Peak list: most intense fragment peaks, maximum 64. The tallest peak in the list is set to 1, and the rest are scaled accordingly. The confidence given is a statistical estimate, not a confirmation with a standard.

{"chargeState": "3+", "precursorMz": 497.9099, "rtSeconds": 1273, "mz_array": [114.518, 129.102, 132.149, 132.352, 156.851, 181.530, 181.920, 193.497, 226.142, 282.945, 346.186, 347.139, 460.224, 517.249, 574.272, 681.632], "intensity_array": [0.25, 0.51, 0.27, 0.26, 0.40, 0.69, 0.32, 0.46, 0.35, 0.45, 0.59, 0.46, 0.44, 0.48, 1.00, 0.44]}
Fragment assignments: 346.186 = y4, 460.224 = y6 +GG, 517.249 = y7 +G, 574.272 = y8 +G, 347.139 = b4
Best candidate: SGAMVKMAAAGGGGGGGR [90%]
PTMs: none; Precursor error: -0.2 ppm; Intensity explained: 40%; Backbone bonds with an ion: 5 of 17; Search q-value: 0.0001; Neutral mass: 1490.708 Da; Order taken from the database: S1-M4, V5-A10, G15-R18

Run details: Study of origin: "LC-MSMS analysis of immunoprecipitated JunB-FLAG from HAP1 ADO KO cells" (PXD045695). Sample: Homo sapiens. Sample details: strain: HAP1; material: cells; genotype: ADO knockout, transfected with JUNB-FLAG plasmid; health: chronic myelogenous leukemia derived cell line; treatment: non-targeting control siRNA; dose: 25 nM siRNA; medium: IMDM; extract: JUNB-FLAG immunoprecipitation (Flag-Trap), Arg-C digest. How were the spectra acquired? On Orbitrap Eclipse, using HCD.